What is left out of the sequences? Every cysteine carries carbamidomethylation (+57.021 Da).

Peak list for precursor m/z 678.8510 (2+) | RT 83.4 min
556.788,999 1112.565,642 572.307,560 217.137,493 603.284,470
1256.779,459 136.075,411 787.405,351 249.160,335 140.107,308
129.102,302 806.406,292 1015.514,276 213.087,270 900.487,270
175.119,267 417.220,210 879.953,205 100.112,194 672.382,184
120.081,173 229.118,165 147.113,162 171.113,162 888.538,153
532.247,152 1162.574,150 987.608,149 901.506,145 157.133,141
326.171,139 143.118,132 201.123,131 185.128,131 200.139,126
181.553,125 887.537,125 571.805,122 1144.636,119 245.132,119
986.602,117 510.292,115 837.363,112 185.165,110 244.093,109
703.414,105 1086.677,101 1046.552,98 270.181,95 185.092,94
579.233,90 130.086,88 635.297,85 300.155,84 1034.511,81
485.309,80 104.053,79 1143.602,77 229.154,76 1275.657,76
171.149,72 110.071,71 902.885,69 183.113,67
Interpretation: MLPDLK(prop)ADNQR (high)
Modified residues: propionylation on K6
Elemental formula: C57H97N17O19S
Explained intensity: 37%
Protein's organism: Homo sapiens
Order not shown by the fragments: M1-L2, N9-Q10
Peaks accounted for:
ion	m/z
y1	175.119
y3	417.220
y4	532.247
y5	603.284
y6	787.405
y7	900.487
y8	1015.514
y9	1112.565
y9^2	556.788
b2	245.132
a2	217.137
internal LPD	326.171
internal PDLK(prop)	510.292
imm M	104.053

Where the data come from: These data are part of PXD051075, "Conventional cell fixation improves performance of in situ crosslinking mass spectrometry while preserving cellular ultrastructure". The study covers Escherichia coli and Homo sapiens. Conditions of this sample: strain: A549; material: cells; treatment: 4% formaldehyde fixation; dose: 1 mM labeling reagent; time: 30 min labeling; medium: Ham's F-12K with 10% FBS. Digestion protease: trypsin. Tandem mass spectra were obtained on Orbitrap Eclipse by means of HCD fragmentation.